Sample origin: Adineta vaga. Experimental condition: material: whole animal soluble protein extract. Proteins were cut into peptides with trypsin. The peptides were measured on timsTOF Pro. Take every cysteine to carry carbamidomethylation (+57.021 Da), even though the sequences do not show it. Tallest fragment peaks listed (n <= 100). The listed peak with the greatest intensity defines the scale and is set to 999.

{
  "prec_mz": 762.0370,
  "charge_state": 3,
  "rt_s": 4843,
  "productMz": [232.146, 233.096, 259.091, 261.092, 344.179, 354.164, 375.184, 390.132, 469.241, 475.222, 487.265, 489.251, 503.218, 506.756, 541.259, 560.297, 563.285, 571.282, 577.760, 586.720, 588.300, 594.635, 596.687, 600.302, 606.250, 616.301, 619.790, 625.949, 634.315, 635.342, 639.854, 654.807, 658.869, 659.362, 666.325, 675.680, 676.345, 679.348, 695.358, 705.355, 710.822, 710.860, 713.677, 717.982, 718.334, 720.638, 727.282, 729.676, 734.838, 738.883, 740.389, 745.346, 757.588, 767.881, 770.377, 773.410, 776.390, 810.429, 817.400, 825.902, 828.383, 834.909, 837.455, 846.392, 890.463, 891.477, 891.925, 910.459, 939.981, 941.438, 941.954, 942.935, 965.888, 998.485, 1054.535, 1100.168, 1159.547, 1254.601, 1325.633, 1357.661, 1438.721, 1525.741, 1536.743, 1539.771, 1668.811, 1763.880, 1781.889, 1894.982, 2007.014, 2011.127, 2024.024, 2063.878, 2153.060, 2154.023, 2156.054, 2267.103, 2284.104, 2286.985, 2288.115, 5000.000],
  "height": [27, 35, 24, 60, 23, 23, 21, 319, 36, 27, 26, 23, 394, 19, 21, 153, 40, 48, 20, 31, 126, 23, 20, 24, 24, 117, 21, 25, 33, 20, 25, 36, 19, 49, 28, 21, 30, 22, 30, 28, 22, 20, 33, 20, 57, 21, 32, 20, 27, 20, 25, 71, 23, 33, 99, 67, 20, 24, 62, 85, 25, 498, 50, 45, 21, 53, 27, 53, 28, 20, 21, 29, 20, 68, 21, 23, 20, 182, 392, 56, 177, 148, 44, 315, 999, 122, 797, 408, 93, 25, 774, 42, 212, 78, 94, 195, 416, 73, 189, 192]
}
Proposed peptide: MEELIETLAENTHNVWAAGR [99%]
PTMs: none
Chemical formula: C98H154N28O33S
Error: -2.7 ppm
Intensity explained: 72%
Cleavages seen: 14 of 19
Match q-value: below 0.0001
Measured neutral mass: 2283.089 Da
Stretches of unproven order: N11-T12, W16-R20
Fragment ions:
y5 560.297
y6 659.362
y7 773.410
y8 910.459
y10^2 563.285
y11 1254.601
y12 1325.633
y13 1438.721
y14 1539.771
y14^2 770.377
y15 1668.811
y15^2 834.909
y16 1781.889
y17 1894.982
y18 2024.024
y19 2153.060
b2 261.092
b3 390.132
b4 503.218
b5 616.301
b6 745.346
b7 846.392
b10 1159.547
y12-NH3^2 654.807
y13-H2O^2 710.860
y15-H2O^2 825.902
y16-H2O 1763.880
y18-NH3 2007.014
b7-H2O 828.383
a2 233.096
a4 475.222
precursor 2284.104
int EE 259.091
int IET 344.179